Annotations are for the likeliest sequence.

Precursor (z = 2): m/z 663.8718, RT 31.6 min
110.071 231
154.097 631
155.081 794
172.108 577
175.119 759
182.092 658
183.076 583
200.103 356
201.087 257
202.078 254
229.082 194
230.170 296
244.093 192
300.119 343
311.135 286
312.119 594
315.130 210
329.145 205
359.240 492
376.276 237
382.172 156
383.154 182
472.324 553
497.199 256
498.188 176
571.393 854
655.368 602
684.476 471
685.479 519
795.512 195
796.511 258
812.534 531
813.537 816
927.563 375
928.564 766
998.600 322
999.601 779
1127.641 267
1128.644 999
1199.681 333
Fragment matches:
- 172.108: a2
- 175.119: y1
- 182.092: b2-H2O
- 183.076: b2-NH3
- 200.103: b2
- 201.087: int. AE
- 244.093: int. DQ
- 311.135: b3-H2O
- 312.119: b3-NH3
- 315.130: int. ADQ
- 329.145: b3
- 359.240: y3
- 382.172: b4-H2O
- 383.154: b4-NH3
- 472.324: y4
- 497.199: b5-H2O
- 498.188: b5-NH3
- 571.393: y5
- 684.476: y6
- 795.512: y7-NH3
- 812.534: y7
- 927.563: y8
- 998.600: y9
- 1127.641: y10
Ranked matches:
1. QAEADQIVIALR - almost certain
Chemical formula: C57H99N17O19
Share of listed intensity explained: 54%
Bond coverage: 9 of 11

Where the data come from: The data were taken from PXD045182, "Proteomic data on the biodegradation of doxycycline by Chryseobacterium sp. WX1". The sample analysed here came from Chryseobacterium sp. P567. The sample: strain: WX1; material: cells; time: 24 h; medium: doxycycline degradation medium. The protease used was trypsin. Instrument and fragmentation method: Orbitrap Exploris 480, HCD.